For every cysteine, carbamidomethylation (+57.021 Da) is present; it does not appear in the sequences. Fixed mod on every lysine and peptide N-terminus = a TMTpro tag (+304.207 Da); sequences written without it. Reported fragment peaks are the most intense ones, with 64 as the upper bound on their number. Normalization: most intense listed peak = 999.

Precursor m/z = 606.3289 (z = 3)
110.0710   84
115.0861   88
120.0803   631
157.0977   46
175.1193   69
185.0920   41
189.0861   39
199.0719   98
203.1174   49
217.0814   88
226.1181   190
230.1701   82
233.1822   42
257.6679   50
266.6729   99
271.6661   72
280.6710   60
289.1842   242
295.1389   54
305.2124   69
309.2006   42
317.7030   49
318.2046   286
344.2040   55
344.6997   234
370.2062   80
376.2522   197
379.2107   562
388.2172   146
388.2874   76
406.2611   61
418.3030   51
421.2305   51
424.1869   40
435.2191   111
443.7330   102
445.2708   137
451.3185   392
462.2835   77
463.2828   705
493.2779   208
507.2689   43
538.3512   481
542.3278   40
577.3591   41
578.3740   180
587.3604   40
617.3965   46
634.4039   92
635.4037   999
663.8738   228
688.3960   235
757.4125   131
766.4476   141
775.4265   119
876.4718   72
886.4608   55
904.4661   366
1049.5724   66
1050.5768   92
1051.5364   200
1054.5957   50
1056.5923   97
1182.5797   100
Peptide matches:
1. ASPQSEFMPSK	99%
PTMs: only the fixed ones; Chemical formula: C68[13C]14H131N15[15N]4O24S; Monoisotopic mass: 1815.9686 Da; Matched intensity: 61%; Cleavages seen: 9 of 10; Source protein: Anillin (ANLN, Q9NQW6); Position in protein: 791-801; Species: Homo sapiens; Neutral mass: 1815.965 Da; Stretches of unproven order: P3-Q4
Identified fragments: immonium F at 120.0803, int SP-CO at 157.0977, int SP at 185.0920, int SE-CO at 189.0861, int SE-H2O at 199.0719, int SE at 217.0814, int PQ at 226.1181, tag ion at 305.2124, y3-H2O++ at 309.2006, y3++ at 318.2046, b1 at 376.2522, b2-H2O at 445.2708, y1 at 451.3185, b2 at 463.2828, y2 at 538.3512, b3-H2O at 542.3278, y3-H2O at 617.3965, y3 at 635.4037, b4 at 688.3960, b5-H2O at 757.4125, y4 at 766.4476, b5 at 775.4265, a6 at 876.4718, b6-H2O at 886.4608, b6 at 904.4661, b7 at 1051.5364, b8 at 1182.5797

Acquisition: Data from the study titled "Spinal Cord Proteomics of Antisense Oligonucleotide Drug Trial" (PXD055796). Origin (species): Homo sapiens. Recorded for this sample: run type: fraction series; material: spinal cord tissue; extract: high-pH reversed-phase peptide fraction; fraction: 86. The peptides result from digestion with trypsin. Setup: Orbitrap Astral, HCD.